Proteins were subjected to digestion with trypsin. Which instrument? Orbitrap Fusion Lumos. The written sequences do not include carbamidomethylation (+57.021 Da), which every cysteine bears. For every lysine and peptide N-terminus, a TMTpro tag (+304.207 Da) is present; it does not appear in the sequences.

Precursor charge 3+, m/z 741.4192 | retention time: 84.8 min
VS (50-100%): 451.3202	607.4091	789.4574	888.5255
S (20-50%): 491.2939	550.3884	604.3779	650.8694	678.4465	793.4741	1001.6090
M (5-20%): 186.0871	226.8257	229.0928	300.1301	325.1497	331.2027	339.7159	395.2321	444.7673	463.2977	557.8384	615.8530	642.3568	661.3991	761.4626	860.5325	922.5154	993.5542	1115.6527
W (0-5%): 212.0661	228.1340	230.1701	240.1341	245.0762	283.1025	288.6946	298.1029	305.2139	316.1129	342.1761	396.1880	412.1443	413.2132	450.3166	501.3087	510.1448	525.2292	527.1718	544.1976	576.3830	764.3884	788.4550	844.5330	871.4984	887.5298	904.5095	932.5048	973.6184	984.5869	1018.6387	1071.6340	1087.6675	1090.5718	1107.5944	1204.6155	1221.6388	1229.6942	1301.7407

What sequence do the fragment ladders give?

Taking the precursor at m/z 741.4192 with its charge of 3+, we get a neutral mass of 2221.236 Da.

y ions read from the C-terminal end; the starting point is water plus a proton (19.018):
y1 451.3202: +432.3024 = K(+304.21)
y2 550.3884: +99.0682 = V
y3 607.4091: +57.0207 = G
y4 678.4465: +71.0374 = A
y5 793.4741: +115.0276 = D
y6 922.5154: +129.0413 = E
y7 993.5542: +71.0388 = A
y8 1107.5944: +114.0402 = N
y9 1221.6388: +114.0444 = N
From the final y ion to the whole peptide (MH+): 1000.60 = a stretch that the mass alone does not identify

b series (read from the N-terminus; start 1.007, a proton):
b1 491.2939: +490.2866 = W with the terminal +304.21
b2 604.3779: +113.0840 = L/I
b3 661.3991: +57.0212 = G
b4 789.4574: +128.0583 = Q
b5 888.5255: +99.0681 = V
b6 1001.6090: +113.0835 = L/I
b7 1115.6527: +114.0437 = N
b8 1229.6942: +114.0415 = N

Result: WIGQVLNNAEDAGVK, 2221.235 Da (calculated). Note that the steps do not separate L from I.

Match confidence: firm, 99%
Annotated peaks:
ion	m/z
b4	789.4574
y1	451.3202
b5	888.5255
y3	607.4091
b2	604.3779
b1	491.2939
y4	678.4465
b6	1001.6090
y5	793.4741
y2	550.3884
b3	661.3991
y6	922.5154
a4	761.4626
b7	1115.6527
GQ internal	186.0871
a5	860.5325
NNA internal	300.1301
NN internal	229.0928
y7	993.5542
a1	463.2977
tag ion	305.2139
LNN internal	342.1761
QV internal	228.1340
AED internal	316.1129
LNNA internal	413.2132
y6-H2O	904.5095
b8	1229.6942
b5-NH3	871.4984
AED-H2O internal	298.1029
y9	1221.6388
a6	973.6184
ED internal	245.0762
y8	1107.5944
a2	576.3830
b6-NH3	984.5869
y9-NH3	1204.6155
y8-NH3	1090.5718